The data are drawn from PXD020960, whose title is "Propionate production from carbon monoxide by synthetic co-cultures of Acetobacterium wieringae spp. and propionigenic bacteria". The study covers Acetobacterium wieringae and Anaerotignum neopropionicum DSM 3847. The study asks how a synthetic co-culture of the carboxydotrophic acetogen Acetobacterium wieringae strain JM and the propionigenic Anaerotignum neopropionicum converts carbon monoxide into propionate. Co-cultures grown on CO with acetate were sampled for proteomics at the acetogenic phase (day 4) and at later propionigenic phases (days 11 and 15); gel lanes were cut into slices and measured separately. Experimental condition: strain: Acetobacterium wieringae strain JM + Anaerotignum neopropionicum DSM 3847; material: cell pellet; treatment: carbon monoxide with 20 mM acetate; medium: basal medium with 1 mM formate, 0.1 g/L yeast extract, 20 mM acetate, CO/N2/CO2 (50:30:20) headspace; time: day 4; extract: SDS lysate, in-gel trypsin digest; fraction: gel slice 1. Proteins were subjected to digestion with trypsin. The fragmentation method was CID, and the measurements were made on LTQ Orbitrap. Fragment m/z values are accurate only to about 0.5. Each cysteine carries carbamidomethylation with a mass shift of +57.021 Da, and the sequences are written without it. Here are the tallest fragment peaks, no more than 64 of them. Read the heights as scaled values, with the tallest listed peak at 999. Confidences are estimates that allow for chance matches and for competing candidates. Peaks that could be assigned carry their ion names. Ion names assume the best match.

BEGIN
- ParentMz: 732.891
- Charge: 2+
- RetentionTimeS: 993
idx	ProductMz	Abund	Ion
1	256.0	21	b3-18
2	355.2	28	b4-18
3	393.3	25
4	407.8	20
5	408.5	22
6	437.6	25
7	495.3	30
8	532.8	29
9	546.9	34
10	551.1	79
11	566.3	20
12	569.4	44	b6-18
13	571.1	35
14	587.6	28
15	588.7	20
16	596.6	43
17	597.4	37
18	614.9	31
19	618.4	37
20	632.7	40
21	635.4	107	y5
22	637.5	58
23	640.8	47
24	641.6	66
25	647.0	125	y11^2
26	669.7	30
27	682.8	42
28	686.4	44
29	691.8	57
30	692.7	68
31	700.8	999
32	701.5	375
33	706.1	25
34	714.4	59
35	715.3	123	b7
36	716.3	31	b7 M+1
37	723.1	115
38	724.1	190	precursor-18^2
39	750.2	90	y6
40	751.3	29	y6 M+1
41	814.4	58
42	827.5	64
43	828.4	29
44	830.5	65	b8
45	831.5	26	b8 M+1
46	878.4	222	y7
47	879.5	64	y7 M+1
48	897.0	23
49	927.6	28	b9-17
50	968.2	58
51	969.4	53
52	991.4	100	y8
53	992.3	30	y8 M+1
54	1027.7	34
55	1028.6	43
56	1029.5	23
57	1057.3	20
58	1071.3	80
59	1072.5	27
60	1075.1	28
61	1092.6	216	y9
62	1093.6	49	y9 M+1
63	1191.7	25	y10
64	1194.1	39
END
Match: ATTVTIKDNLM[Oxidation]NK (99%)
Molecular formula: C61H109N17O22S; Monoisotopic mass: 1463.7654 Da; Taxon: Acetobacterium wieringae; Stretches of unproven order: A1-T2, N9-K13